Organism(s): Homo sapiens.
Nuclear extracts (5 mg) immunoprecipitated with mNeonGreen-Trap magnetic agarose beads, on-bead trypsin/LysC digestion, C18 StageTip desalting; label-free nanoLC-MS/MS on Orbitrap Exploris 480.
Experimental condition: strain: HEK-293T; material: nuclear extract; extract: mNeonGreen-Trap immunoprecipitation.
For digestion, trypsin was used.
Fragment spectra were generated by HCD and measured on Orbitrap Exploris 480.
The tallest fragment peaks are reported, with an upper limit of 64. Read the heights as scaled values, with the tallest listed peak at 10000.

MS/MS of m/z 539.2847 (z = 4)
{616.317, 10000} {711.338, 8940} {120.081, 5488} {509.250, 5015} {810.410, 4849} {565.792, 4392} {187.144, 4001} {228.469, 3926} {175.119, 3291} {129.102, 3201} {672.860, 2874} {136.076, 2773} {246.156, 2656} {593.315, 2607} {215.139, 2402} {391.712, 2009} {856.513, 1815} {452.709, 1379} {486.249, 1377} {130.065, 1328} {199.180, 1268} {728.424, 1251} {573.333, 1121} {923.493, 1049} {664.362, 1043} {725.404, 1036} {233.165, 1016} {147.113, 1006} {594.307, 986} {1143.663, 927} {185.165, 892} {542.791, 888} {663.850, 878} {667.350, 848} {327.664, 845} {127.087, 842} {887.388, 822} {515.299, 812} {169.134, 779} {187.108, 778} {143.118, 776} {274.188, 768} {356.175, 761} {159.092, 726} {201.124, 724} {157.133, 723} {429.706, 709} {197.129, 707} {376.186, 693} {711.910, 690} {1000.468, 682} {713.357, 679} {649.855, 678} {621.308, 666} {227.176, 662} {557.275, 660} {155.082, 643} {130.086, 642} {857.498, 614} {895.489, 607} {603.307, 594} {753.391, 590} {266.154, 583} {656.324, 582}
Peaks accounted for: 175.12 -> y1 +R | 246.16 -> y2 +A | 266.15 -> y4++ +RE | 452.71 -> y7++ +ES(+27.99)E | 509.25 -> y8++ +L | 565.79 -> y9++ +L | 616.32 -> y10++ +T | 672.86 -> y11++ +L | 667.35 -> y17+++ | 155.08 -> b2 +GP | 711.34 -> b7 | 356.18 -> b7++ | 810.41 -> b8 +V | 923.49 -> b9 +L | 887.39 -> y7-NH3 | 1000.47 -> y8-NH3 | 557.28 -> y9-NH3++ | 663.85 -> y11-H2O++ | 127.09 -> a2 | 169.13 -> internal-PV-CO | 187.14 -> internal-LT-CO | 197.13 -> internal-PV | 199.18 -> internal-LL-CO | 215.14 -> internal-LT | 227.18 -> internal-LL
Plausible peptides:
#1 GPVREGDVLTLLES(+27.99)EREAR [0.85]
Modified residues: formylation on S14; Calculated monoisotopic mass: 2153.1077 Da; Explained intensity: 56%; Backbone bonds with an ion: 10 of 18; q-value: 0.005; Protein: Small ribosomal subunit protein eS28 (RPS28, P62857); Species: Homo sapiens; Precursor neutral mass: 2153.110 Da; Stretches of unproven order: G1-P2, V3-D7, E13-E15, R16-E17